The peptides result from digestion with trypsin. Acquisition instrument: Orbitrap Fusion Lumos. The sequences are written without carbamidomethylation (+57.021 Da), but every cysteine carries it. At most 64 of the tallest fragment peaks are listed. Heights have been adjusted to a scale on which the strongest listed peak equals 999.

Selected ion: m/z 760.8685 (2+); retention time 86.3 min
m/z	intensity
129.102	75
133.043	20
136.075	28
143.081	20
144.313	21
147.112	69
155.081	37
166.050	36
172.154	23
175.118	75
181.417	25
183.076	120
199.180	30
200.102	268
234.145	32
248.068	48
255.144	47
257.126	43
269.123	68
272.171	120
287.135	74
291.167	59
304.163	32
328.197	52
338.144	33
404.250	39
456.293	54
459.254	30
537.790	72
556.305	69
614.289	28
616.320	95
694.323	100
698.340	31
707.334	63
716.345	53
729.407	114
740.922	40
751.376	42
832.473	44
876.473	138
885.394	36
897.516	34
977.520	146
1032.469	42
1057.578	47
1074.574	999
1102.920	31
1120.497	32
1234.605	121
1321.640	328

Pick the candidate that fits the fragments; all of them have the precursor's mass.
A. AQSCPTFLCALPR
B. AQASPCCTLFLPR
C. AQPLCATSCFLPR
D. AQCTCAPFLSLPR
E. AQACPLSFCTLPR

A, that is, AQSCPTFLCALPR.

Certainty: 0.99
Interpreted peaks:
* 133.043 = Imm-C(cam)
* 175.118 = y1
* 183.076 = b2-NH3
* 200.102 = b2
* 248.068 = int(SC)
* 255.144 = y2-NH3
* 269.123 = b3-H2O
* 272.171 = y2
* 287.135 = b3
* 456.293 = y4
* 537.790 = y9(2+)
* 616.320 = y5
* 716.345 = y12-H2O(2+)
* 729.407 = y6
* 876.473 = y7
* 977.520 = y8
* 1074.574 = y9
* 1234.605 = y10
* 1321.640 = y11